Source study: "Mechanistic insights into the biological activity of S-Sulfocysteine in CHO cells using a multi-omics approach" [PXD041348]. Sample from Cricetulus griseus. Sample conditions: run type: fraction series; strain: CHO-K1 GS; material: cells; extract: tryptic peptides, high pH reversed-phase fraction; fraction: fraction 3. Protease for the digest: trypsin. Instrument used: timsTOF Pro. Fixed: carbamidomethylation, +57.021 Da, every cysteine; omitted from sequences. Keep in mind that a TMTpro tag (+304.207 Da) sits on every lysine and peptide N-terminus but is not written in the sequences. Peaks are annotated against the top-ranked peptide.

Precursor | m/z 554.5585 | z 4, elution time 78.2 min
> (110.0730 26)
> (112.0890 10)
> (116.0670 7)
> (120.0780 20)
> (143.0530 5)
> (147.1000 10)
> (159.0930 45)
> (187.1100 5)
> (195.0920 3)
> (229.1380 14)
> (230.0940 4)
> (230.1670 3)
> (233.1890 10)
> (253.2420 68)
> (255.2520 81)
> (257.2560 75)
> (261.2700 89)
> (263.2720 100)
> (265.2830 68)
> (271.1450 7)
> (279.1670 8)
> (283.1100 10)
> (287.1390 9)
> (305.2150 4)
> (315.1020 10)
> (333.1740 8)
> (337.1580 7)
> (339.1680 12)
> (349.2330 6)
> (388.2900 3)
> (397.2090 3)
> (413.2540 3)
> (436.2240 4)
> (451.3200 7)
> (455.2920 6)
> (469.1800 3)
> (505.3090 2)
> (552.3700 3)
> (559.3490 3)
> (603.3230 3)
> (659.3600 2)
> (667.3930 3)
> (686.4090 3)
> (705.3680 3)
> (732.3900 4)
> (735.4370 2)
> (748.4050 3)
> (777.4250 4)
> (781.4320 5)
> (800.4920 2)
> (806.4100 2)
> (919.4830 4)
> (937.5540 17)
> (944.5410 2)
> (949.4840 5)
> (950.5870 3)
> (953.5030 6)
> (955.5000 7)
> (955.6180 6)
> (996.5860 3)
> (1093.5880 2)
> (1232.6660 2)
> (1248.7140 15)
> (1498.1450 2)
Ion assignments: 110.0730 = imm H, 159.0930 = imm W, 305.2150 = intact tag, 451.3200 = y1, 552.3700 = y2, 667.3930 = y3, 686.4090 = b3-NH3, 781.4320 = y4, 800.4920 = b4, 937.5540 = b5, 1248.7140 = b8
Top candidate: IERPHPVDWNDTK
Match probability: 0.90
Modifications: only the fixed ones; Elemental formula: C87[13C]14H157N23[15N]4O28; Theoretical neutral mass: 2214.2042 Da; Precursor error: +0.3 ppm; Bond coverage: 7 of 12; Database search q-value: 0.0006; Observed mass: 2214.205 Da